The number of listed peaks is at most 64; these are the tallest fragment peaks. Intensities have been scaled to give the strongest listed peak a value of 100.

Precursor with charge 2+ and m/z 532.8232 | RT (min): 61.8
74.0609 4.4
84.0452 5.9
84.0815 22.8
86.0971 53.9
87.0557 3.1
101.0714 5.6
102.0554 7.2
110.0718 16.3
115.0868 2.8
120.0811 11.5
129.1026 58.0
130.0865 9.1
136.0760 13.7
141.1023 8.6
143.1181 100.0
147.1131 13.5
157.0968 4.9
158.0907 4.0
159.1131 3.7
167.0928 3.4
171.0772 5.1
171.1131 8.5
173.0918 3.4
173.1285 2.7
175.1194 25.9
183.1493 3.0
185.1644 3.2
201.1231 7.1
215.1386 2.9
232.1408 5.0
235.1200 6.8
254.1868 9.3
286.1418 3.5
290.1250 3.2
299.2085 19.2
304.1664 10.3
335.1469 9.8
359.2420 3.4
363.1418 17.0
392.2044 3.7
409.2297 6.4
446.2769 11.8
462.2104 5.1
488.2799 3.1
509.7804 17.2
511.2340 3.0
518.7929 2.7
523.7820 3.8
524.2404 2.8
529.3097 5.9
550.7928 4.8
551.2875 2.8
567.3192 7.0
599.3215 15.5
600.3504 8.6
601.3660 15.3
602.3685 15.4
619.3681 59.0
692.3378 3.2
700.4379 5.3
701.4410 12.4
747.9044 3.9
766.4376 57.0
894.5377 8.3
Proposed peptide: (cam)-IKFPLPHR - fairly confident, 85%
Modifications: carbamidomethylation on the N-terminus | Molecular formula: C51H81N15O10 | Theoretical neutral mass: 1063.6291 Da | Share of listed intensity explained: 53% | Backbone bonds with an ion: 5 of 7 | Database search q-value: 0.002 | Protein's organism: Homo sapiens | Precursor neutral mass: 1063.632 Da | Order not shown by the fragments: P4-L5, P6-H7
Interpreted peaks: 143.12 = a1; 619.37 = y5; 766.44 = y6; 86.10 = immonium L/I; 175.12 = y1; 84.08 = immonium K-NH3; 299.21 = b2; 110.07 = immonium H; 446.28 = b3; 120.08 = immonium F; 171.11 = b1; 894.54 = y7; 235.12 = PH internal; 409.23 = y3; 158.09 = y1-NH3; 392.20 = y3-NH3

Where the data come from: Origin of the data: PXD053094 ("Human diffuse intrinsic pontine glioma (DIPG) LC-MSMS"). In terms of species, the sample is from Homo sapiens. Sample details: material: anti-Flag immunoprecipitate from whole-cell lysate; extract: Flag affinity pull-down, SDS-PAGE gel bands. Cleaved with trypsin. Precursors were fragmented using HCD; instrument: Q Exactive HF.